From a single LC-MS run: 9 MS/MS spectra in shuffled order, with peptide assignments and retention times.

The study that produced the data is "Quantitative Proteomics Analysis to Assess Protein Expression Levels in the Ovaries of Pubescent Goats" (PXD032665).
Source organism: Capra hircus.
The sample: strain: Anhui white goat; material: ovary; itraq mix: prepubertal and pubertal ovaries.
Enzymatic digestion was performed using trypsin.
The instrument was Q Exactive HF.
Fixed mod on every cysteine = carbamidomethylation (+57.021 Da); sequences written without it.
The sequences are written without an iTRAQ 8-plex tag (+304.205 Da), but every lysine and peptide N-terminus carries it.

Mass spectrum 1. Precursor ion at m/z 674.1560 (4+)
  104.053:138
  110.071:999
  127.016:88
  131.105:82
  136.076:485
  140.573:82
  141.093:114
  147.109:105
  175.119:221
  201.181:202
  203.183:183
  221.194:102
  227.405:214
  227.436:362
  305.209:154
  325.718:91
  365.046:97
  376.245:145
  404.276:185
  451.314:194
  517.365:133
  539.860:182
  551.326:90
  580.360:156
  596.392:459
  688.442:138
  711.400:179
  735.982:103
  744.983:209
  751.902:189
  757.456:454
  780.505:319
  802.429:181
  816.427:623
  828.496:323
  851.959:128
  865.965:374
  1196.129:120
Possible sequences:
1. VLEKLPSLAFLYMEK [99%]
Peak annotations:
451.314 y1
580.360 y2
711.400 y3
751.902 y10^2
404.276 b1
517.365 b2
539.860 b4^2
596.392 b5^2
688.442 b7^2
744.983 b8^2
780.505 b9^2
735.982 b8-H2O^2
104.053 imm M
136.076 imm Y
RT (min): 58.7

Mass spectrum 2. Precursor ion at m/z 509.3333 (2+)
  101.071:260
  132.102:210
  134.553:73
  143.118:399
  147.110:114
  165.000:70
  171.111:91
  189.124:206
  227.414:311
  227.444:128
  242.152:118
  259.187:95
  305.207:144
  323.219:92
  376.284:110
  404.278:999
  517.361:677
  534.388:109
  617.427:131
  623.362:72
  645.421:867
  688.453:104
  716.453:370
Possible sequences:
1. VLQAIGI [99%]
Peak annotations:
132.102 y1
189.124 y2
404.278 b1
517.361 b2
645.421 b3
716.453 b4
171.111 y2-H2O
376.284 a1
617.427 a3
101.071 imm Q
RT (min): 58.7

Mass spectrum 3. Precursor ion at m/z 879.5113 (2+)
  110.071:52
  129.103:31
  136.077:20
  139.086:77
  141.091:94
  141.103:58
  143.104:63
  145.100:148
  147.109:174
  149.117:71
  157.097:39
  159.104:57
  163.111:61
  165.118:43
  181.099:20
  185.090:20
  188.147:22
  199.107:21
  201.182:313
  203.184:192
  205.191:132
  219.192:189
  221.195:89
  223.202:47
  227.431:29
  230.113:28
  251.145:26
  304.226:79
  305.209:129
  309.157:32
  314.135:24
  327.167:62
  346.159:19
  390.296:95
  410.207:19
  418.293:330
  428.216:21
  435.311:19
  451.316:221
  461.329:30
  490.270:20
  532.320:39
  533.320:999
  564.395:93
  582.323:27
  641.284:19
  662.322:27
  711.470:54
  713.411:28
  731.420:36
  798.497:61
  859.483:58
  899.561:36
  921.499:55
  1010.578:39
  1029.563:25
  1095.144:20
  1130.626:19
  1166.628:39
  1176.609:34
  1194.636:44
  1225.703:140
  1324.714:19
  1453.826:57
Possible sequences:
1. LDPTQTSFLK [99%]
Peak annotations:
451.316 y1
564.395 y2
711.470 y3
798.497 y4
899.561 y5
1225.703 y8
418.293 b1
533.320 b2
731.420 b4
859.483 b5
1194.636 b8
1010.578 y6-NH3
713.411 b4-H2O
1029.563 b7-H2O
1176.609 b8-H2O
390.296 a1
1166.628 a8
199.107 PT internal
230.113 TQ internal
309.157 PTQ-H2O internal
314.135 DPT internal
327.167 PTQ internal
305.209 intact tag
RT (min): 43.0

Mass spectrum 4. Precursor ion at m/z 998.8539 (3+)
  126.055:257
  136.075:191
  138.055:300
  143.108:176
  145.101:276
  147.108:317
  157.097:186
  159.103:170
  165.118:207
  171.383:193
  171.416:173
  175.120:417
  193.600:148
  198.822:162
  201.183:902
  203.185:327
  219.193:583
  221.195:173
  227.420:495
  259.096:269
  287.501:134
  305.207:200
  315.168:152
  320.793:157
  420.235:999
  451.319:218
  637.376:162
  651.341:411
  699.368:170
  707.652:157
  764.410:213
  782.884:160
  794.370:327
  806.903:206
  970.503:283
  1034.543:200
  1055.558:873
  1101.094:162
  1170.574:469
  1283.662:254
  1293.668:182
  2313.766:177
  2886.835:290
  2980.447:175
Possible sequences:
1. DVCDKGNTNVLDQYIFELSR [99%]
Peak annotations:
175.120 y1
651.341 y5
1055.558 y8
1170.574 y9
1101.094 y16^2
420.235 b1
794.370 b4
1283.662 b6
699.368 b7^2
806.903 b9^2
970.503 b12^2
1034.543 b13^2
315.168 TNV internal
136.075 imm Y
RT (min): 55.4

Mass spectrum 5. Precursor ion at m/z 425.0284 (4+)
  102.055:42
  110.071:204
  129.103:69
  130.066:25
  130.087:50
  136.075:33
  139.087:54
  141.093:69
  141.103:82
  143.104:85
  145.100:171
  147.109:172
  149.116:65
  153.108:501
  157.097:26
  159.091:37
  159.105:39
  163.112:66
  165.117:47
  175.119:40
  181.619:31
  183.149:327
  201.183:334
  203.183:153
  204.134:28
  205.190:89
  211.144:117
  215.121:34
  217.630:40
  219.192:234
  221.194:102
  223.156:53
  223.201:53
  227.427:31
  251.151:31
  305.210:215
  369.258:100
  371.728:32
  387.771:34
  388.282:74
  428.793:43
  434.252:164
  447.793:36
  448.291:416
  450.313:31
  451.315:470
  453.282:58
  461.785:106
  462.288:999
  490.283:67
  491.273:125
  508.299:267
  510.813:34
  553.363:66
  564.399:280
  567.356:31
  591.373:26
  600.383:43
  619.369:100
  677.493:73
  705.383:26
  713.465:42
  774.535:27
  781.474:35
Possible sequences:
1. EGKPLLK [99%]
Peak annotations:
451.315 y1
564.399 y2
774.535 y4
387.771 y4^2
434.252 b1
491.273 b2
462.288 b3^2
510.813 b4^2
567.356 b5^2
453.282 b3-H2O^2
102.055 imm E
305.210 intact tag
RT (min): 30.2

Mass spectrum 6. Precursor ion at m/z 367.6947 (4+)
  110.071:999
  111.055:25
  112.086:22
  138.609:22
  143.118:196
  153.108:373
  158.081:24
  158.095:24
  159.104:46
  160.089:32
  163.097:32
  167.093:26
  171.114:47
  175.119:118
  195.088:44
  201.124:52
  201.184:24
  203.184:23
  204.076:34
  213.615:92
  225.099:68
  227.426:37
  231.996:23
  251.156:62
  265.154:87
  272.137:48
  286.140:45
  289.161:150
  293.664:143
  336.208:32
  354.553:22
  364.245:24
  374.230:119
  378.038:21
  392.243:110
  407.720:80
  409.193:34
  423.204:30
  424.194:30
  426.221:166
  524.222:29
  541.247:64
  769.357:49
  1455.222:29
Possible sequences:
1. SHGIDLDHNR [99%]
Peak annotations:
175.119 y1
289.161 y2
426.221 y3
213.615 y3^2
541.247 y4
769.357 y6
392.243 b1
265.154 b2^2
293.664 b3^2
407.720 b5^2
158.095 y1-NH3
272.137 y2-NH3
409.193 y3-NH3
524.222 y4-NH3
364.245 a1
143.118 GI-CO internal
167.093 HG-CO internal
171.114 GI internal
195.088 HG internal
286.140 GID internal
110.071 imm H
112.086 imm R-NH3
RT (min): 20.6

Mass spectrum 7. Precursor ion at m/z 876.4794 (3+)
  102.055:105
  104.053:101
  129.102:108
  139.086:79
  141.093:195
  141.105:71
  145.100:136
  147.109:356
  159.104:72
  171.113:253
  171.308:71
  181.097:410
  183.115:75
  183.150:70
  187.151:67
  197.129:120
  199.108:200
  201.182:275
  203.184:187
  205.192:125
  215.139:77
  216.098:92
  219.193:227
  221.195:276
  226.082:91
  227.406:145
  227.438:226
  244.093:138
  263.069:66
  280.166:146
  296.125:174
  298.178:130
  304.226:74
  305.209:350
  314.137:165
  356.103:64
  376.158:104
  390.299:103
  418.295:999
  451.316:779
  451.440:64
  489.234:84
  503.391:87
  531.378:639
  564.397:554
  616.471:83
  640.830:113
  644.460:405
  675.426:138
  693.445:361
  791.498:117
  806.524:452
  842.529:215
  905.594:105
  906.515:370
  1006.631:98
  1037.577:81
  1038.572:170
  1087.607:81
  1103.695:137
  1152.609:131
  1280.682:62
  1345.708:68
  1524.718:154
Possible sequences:
1. ILLM(ox)DMNEEDPTVLELK [90%]
Peak annotations:
451.316 y1
564.397 y2
693.445 y3
806.524 y4
905.594 y5
1006.631 y6
1103.695 y7
418.295 b1
531.378 b2
644.460 b3
791.498 b4
906.515 b5
1037.577 b6
1524.718 b10
675.426 y3-H2O
842.529 b5-CH4SO
1087.607 b7-CH4SO
390.299 a1
503.391 a2
616.471 a3
171.113 PT-CO internal
181.097 PT-H2O internal
199.108 PT internal
216.098 NE-CO internal
226.082 NE-H2O internal
244.093 NE internal
263.069 M(ox)D internal
489.234 LLM(ox)D internal
102.055 imm E
104.053 imm M
305.209 intact tag
RT (min): 56.1

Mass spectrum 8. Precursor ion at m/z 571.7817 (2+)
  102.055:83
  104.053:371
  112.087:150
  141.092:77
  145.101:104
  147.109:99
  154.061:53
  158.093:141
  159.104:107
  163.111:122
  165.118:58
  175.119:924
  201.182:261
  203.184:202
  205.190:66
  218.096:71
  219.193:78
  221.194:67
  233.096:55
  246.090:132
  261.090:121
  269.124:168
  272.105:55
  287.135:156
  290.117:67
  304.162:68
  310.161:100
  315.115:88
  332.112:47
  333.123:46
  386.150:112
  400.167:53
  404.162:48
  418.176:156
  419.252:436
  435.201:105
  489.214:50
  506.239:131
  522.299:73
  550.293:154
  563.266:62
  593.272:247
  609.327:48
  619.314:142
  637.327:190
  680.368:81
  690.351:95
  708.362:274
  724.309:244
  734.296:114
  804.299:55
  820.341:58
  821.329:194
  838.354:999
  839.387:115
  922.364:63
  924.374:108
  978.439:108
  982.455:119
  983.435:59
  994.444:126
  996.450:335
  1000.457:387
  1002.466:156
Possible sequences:
1. NMSAMER [99%]
Peak annotations:
175.119 y1
304.162 y2
435.201 y3
506.239 y4
593.272 y5
724.309 y6
419.252 b1
550.293 b2
637.327 b3
708.362 b4
158.093 y1-NH3
287.135 y2-NH3
418.176 y3-NH3
489.214 y4-NH3
619.314 b3-H2O
690.351 b4-H2O
522.299 a2
609.327 a3
680.368 a4
563.266 precursor-NH3^2
233.096 ME-CO internal
261.090 ME internal
272.105 MSA-H2O internal
290.117 MSA internal
102.055 imm E
104.053 imm M
112.087 imm R-NH3
RT (min): 24.4

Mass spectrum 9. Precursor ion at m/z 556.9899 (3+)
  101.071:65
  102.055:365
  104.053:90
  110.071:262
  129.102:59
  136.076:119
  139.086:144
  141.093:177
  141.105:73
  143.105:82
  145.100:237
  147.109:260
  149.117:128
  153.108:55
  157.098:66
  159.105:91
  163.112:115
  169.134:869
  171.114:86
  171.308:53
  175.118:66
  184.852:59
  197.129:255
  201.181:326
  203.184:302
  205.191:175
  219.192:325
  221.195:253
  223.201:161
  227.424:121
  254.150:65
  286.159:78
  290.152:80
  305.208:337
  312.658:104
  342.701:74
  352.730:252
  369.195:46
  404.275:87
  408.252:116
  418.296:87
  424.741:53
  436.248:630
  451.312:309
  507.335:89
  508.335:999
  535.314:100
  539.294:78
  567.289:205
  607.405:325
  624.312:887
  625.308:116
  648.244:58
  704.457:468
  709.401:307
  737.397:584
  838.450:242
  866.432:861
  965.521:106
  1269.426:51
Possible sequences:
1. MMGLEVPVGK [99%]
Peak annotations:
451.312 y1
508.335 y2
607.405 y3
704.457 y4
352.730 y4^2
436.248 b1
567.289 b2
624.312 b3
737.397 b4
866.432 b5
965.521 b6
408.252 a1
539.294 a2
709.401 a4
129.102 VG-CO internal
157.098 VG internal
169.134 VP-CO internal
197.129 VP internal
254.150 PVG internal
102.055 imm E
104.053 imm M
305.208 intact tag
RT (min): 46.5